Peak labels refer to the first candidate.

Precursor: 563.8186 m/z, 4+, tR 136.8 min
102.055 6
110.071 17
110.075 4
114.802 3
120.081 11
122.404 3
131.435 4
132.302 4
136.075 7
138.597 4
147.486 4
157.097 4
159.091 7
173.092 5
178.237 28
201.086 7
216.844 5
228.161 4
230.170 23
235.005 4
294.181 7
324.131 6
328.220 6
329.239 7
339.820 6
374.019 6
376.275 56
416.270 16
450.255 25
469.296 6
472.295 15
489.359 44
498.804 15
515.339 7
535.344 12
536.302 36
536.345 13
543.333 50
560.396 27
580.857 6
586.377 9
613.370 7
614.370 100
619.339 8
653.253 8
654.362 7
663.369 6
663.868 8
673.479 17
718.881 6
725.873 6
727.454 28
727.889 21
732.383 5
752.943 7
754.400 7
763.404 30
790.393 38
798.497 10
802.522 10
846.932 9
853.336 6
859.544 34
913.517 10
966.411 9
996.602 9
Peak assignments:
376.275  y1
489.359  y2
560.396  y3
673.479  y4
802.522  y5
859.544  y6
996.602  y7
498.804  y7 2+
663.369  y10 2+
727.889  y11 2+
763.404  y12 2+
472.295  b2
543.333  b3
614.370  b4
727.454  b5
798.497  b6
725.873  b12 2+
790.393  b13 2+
846.932  b14 2+
619.339  y9-NH3 2+
654.362  y10-H2O 2+
718.881  y11-H2O 2+
754.400  y12-H2O 2+
515.339  a3
586.377  a4
173.092  int(EA-CO)
201.086  int(EA)
324.131  int(EHG)
102.055  imm. E
110.071  imm. H
230.170  intact tag
663.868  y10 2+ iso1
Plausible peptides: {"(tmt)-LEAAIAEAEEHGELALK(tmt)": "secure, 99%"}
Modifications: a TMT 6/10/11-plex tag on the N-terminus and a TMT 6/10/11-plex tag on K17 | Molecular formula: C94[13C]8H168N22[15N]2O32 | Cleavages seen: 13 of 16 | From protein: Keratin, type II cytoskeletal 7 (KRT7, A0ABI8AL73) | Residues the ladder does not order: L1-E2, A8-E10

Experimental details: Derived from Felis catus. Experimental condition: material: kidney medulla. The peptides come from proteins digested with trypsin. Instrument | Orbitrap Fusion Lumos.